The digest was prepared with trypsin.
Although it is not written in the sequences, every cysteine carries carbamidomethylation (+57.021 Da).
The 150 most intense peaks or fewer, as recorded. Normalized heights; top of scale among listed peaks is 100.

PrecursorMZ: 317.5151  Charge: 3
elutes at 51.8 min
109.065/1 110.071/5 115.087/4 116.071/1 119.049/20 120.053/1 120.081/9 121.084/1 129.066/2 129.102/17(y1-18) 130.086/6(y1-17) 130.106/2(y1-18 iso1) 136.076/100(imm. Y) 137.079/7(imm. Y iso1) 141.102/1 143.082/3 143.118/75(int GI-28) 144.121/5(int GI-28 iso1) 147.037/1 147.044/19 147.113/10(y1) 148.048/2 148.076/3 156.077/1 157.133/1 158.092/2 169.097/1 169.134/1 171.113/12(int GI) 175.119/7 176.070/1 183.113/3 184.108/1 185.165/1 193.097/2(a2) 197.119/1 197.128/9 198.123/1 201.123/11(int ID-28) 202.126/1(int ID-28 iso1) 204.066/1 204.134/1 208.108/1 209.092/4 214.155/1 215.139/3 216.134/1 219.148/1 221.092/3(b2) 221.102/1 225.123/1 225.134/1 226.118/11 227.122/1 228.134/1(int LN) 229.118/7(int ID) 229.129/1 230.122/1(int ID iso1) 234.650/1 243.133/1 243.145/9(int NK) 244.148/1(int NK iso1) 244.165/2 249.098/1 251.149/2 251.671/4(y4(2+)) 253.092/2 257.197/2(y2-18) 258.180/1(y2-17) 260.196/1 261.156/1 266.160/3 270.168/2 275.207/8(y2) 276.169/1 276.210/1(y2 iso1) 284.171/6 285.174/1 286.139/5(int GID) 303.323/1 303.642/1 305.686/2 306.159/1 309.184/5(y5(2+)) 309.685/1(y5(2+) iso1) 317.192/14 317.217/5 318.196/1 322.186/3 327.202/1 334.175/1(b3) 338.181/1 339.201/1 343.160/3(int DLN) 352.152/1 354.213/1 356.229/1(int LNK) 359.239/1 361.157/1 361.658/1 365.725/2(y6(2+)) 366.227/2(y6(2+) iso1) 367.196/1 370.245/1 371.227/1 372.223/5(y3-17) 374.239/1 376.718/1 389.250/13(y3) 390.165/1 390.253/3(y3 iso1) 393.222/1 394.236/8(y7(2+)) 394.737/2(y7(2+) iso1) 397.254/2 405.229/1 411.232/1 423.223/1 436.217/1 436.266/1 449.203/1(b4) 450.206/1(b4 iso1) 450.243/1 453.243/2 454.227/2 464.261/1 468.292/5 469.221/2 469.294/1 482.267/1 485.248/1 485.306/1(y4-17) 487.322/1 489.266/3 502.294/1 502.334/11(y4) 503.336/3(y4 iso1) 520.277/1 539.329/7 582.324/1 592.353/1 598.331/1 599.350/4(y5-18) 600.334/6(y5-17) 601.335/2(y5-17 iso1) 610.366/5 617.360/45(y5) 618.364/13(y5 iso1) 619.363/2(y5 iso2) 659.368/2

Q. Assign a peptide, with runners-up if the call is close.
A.
1. YGIDLNKK: 99%